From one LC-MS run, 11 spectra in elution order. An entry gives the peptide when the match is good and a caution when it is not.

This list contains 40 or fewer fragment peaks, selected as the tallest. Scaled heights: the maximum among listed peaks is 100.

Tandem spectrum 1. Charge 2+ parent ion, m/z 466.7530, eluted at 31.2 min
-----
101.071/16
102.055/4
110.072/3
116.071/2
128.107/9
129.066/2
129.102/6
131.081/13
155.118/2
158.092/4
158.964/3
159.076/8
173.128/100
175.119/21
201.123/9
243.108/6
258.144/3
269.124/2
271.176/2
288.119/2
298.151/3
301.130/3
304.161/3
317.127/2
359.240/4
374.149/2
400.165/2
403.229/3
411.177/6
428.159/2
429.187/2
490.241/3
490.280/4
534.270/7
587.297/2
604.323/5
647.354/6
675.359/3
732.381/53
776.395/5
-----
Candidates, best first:
* TVGANMALR (confident)
Matched intensity: 71%
Bond coverage: 6 of 8
Residues whose order the peaks leave open: T1-V2, A7-L8
Ion assignments:
mz,ion
175.12,y1
359.24,y3
490.28,y4
604.32,y5
675.36,y6
732.38,y7
201.12,b2
258.14,b3
158.09,y1-NH3
271.18,y2-NH3
587.30,y5-NH3
173.13,a2
101.07,internal GA-CO
129.07,internal GA
243.11,internal GAN
317.13,internal ANM
374.15,internal GANM

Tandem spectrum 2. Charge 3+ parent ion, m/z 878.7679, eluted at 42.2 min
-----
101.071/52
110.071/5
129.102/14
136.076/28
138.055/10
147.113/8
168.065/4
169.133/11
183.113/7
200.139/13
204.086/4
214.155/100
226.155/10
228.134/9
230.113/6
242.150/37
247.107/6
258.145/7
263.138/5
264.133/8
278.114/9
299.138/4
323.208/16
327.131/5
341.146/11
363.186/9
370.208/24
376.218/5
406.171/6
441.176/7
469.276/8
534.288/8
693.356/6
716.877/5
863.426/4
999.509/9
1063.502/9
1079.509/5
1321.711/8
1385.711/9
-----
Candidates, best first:
* [Carbamidomethyl]-AIQVYYNPDQPPKPGM[Oxidation]IDSATQK (unlikely)
* [Carbamidomethyl]-AIQVYYNPDQPPKP[Oxidation]GMIDSATQK (unlikely)
Ion assignments for the first candidate:
mz,ion
147.11,y1
376.22,y3
534.29,y5
1063.50,y10
1385.71,y13
693.36,y13^2
242.15,b2
370.21,b3
469.28,b4
863.43,b15^2
129.10,y1-H2O
258.15,y2-NH3
999.51,y10-CH4SO
1321.71,y13-CH4SO
101.07,a1
214.16,a2
200.14,internal QV-CO
226.16,internal PK
228.13,internal QV
230.11,internal TQ
263.14,internal VY
278.11,internal YN
299.14,internal YY-CO
323.21,internal PPK
327.13,internal YY
341.15,internal PDQ
441.18,internal YYN
136.08,immonium Y

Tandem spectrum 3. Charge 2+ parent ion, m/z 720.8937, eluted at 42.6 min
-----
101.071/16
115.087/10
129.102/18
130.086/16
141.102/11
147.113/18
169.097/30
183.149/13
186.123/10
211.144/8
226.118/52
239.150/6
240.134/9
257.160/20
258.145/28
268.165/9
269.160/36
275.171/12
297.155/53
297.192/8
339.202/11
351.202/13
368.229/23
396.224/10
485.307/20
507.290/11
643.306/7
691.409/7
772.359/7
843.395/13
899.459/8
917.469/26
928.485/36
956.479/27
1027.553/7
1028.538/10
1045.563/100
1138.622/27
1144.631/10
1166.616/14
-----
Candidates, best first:
* AGPAVPQEAIPLQK, carrying a sodium ion in place of a proton (+21.982 Da) at an undetermined site (probable)
Ion assignments:
mz,ion
147.11,y1
275.17,y2
485.31,y4
1045.56,y9
1144.63,y10
226.12,b3
297.16,b4
396.22,b5
772.36,b8
843.40,b9
956.48,b10
1166.62,b12
129.10,y1-H2O
130.09,y1-NH3
257.16,y2-H2O
258.15,y2-NH3
1027.55,y9-H2O
1028.54,y9-NH3
101.07,a2
269.16,a4
368.23,a5
928.49,a10
1138.62,a12
141.10,internal PA-CO
169.10,internal PA
183.15,internal IP-CO
211.14,internal IP
268.17,internal PAV
339.20,internal PLQ

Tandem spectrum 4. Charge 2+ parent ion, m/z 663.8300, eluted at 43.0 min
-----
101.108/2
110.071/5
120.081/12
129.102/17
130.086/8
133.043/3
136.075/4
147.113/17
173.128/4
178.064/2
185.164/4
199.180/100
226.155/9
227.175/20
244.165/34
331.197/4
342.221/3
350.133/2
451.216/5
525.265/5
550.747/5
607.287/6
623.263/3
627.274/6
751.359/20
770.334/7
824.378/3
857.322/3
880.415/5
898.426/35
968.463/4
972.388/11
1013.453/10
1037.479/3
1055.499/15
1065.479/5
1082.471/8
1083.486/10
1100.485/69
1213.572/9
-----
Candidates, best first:
* LISDFPEATSPK with a sodium ion in place of a proton (+21.982 Da) (unlocalised) (probable)
Ion assignments:
mz,ion
147.11,y1
244.17,y2
331.20,y3
751.36,y7
898.43,y8
1013.45,y9
1100.49,y10
550.75,y10^2
1213.57,y11
607.29,y11^2
227.18,b2
824.38,b7
1083.49,b10
129.10,y1-H2O
130.09,y1-NH3
226.16,y2-H2O
880.42,y8-H2O
1082.47,y10-H2O
1065.48,b10-H2O
199.18,a2
1055.50,a10
350.13,internal SDF
101.11,immonium K
120.08,immonium F

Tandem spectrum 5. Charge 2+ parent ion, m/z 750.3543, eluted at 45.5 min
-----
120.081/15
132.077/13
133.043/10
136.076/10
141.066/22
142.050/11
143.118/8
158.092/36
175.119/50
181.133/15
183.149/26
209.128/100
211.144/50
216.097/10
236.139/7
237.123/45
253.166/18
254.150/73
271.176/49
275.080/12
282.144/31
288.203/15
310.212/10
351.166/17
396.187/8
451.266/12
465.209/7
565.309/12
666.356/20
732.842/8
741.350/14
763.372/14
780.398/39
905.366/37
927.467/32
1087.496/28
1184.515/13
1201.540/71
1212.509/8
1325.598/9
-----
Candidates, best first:
* [Carbamidomethyl]-QINC[Carbamidomethyl]FNTNYLR (possible)
Ion assignments:
mz,ion
175.12,y1
288.20,y2
451.27,y3
565.31,y4
666.36,y5
780.40,y6
927.47,y7
1087.50,y8
1201.54,y9
1212.51,b9
1325.60,b10
763.37,y6-NH3
1184.52,y9-NH3
282.14,b2-NH3
396.19,b3-NH3
158.09,a1
271.18,a2
741.35,precursor-H2O^2
216.10,internal NT
275.08,internal NC[Carbamidomethyl]
120.08,immonium F
133.04,immonium C(cam)
136.08,immonium Y

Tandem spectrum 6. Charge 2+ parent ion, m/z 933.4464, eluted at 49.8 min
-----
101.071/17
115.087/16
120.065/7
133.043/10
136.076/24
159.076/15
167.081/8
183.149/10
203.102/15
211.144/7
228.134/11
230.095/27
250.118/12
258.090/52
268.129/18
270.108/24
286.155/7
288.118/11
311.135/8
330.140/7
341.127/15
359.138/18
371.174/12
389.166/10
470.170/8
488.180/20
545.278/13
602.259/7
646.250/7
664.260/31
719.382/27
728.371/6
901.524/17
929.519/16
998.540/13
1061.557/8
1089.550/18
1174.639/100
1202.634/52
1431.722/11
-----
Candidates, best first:
* YGQTLRPIC[Carbamidomethyl]LPC[Carbamidomethyl]TEGT (probable)
Matched intensity: 62%
Bond coverage: 5 of 15
Residues whose order the peaks leave open: Y1-R6, P7-I8, P11-G15
Ion assignments:
mz,ion
120.07,y1
664.26,y6
719.38,b6
929.52,b8
1089.55,b9
545.28,b9^2
1202.63,b10
159.08,y2-H2O
288.12,y3-H2O
389.17,y4-H2O
646.25,y6-H2O
901.52,a8
1061.56,a9
1174.64,a10
341.13,internal PC[Carbamidomethyl]T-H2O
359.14,internal PC[Carbamidomethyl]T
371.17,internal PIC[Carbamidomethyl]
488.18,internal PC[Carbamidomethyl]TE
101.07,immonium Q
133.04,immonium C(cam)
136.08,immonium Y

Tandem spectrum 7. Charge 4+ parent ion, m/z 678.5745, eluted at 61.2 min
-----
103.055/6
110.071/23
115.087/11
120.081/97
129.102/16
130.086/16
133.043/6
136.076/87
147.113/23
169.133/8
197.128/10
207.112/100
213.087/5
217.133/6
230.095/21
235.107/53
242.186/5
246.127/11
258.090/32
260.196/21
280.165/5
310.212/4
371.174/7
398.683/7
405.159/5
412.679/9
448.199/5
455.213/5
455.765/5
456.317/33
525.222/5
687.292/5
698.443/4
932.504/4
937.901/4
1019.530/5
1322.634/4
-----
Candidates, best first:
* AYFPC[Carbamidomethyl]IGC[Carbamidomethyl]VHAISTDSPDLEPVLK and a sodium ion in place of a proton (+21.982 Da), position not fixed by the fragments (possible)
Ion assignments:
mz,ion
147.11,y1
260.20,y2
456.32,y4
698.44,y6
932.50,y8
1019.53,y9
1322.63,y12
235.11,b2
129.10,y1-H2O
130.09,y1-NH3
242.19,y2-H2O
207.11,a2
169.13,internal PV-CO
197.13,internal PV
230.10,internal PC[Carbamidomethyl]-CO
258.09,internal PC[Carbamidomethyl]
310.21,internal PVL
371.17,internal PC[Carbamidomethyl]I
405.16,internal FPC[Carbamidomethyl]
687.29,internal PC[Carbamidomethyl]IGC[Carbamidomethyl]V
110.07,immonium H
120.08,immonium F
133.04,immonium C(cam)
136.08,immonium Y

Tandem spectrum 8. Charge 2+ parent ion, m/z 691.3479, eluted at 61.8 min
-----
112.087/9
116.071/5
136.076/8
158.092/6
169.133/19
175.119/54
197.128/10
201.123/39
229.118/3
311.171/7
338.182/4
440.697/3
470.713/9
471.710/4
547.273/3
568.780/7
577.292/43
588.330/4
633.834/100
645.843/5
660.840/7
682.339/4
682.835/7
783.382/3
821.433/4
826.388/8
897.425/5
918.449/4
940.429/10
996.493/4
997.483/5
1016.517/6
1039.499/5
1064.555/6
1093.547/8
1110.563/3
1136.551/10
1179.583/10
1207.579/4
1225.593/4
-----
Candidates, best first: no confident match

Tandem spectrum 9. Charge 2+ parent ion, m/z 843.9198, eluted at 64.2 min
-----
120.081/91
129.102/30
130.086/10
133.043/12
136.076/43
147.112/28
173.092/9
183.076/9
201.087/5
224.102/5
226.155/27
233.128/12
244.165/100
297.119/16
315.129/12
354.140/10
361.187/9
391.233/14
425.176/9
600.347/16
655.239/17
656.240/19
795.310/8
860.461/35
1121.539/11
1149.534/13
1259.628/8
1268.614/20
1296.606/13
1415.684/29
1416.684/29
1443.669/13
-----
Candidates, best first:
* EANLTEDQILFFPK with a sodium ion in place of a proton (+21.982 Da); the site is not settled (probable)
Ion assignments:
mz,ion
147.11,y1
244.17,y2
391.23,y3
1259.63,y10
201.09,b2
315.13,b3
795.31,b7
1149.53,b10
1296.61,b11
1443.67,b12
129.10,y1-H2O
130.09,y1-NH3
226.16,y2-H2O
183.08,b2-H2O
297.12,b3-H2O
173.09,a2
1121.54,a10
1268.61,a11
1415.68,a12
120.08,immonium F
1416.68,a12 M+1

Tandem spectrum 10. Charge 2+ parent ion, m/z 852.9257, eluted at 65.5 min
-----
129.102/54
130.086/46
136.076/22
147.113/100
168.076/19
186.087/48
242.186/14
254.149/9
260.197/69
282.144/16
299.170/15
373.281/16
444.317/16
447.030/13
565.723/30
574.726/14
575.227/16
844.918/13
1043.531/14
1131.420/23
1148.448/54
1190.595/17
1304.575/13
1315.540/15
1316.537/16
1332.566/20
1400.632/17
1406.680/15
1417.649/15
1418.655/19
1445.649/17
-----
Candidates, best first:
* QGISEFYADDIALLK and a sodium ion in place of a proton (+21.982 Da), position not fixed by the fragments (probable)
Ion assignments:
mz,ion
147.11,y1
260.20,y2
373.28,y3
444.32,y4
1043.53,y9
1190.60,y10
1406.68,y12
186.09,b2
299.17,b3
1148.45,b10
1332.57,b12
1445.65,b13
129.10,y1-H2O
130.09,y1-NH3
242.19,y2-H2O
168.08,b2-H2O
282.14,b3-NH3
1131.42,b10-NH3
1315.54,b12-NH3
1304.58,a12
1417.65,a13
136.08,immonium Y
1316.54,b12-NH3 M+1
1418.66,a13 M+1

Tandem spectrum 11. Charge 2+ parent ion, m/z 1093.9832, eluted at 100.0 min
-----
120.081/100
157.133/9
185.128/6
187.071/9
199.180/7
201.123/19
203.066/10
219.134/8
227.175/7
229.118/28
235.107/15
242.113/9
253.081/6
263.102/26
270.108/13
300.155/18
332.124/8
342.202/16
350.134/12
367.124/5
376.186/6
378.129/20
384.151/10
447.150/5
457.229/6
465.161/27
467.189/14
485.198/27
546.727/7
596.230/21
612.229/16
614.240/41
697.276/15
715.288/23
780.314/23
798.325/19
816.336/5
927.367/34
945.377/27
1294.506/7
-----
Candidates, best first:
* [Carbamidomethyl]-DPNTETTEFSDFDLLDALS (likely)
Ion assignments:
mz,ion
219.13,y2
270.11,b2
384.15,b3
485.20,b4
614.24,b5
715.29,b6
816.34,b7
945.38,b8
1294.51,b11
201.12,y2-H2O
367.12,b3-NH3
467.19,b4-H2O
596.23,b5-H2O
697.28,b6-H2O
798.33,b7-H2O
927.37,b8-H2O
242.11,a2
157.13,internal AL-CO
185.13,internal AL
187.07,internal DA
199.18,internal LL-CO
203.07,internal SD
227.18,internal LL
229.12,internal DL
235.11,internal FS
263.10,internal DF
300.16,internal LDA
332.12,internal FSD-H2O
342.20,internal DLL
350.13,internal FSD
376.19,internal FDL
378.13,internal DFD
457.23,internal DLLD
465.16,internal SDFD
120.08,immonium F

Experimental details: The specimen is from Mus musculus. Citrated plasma diluted, heparin affinity chromatography, 2 M NaCl eluate adsorbed on StrataClean beads, on-bead trypsin digestion, yeast enolase spike; nanoLC C18 2 h gradient, Q Exactive top10 data-dependent acquisition, Top3 label-free quantification. Sample conditions: strain: CD1; material: plasma; extract: heparin-bound fraction; health: normal pancreas. Enzyme: trypsin. Instrument = Q Exactive.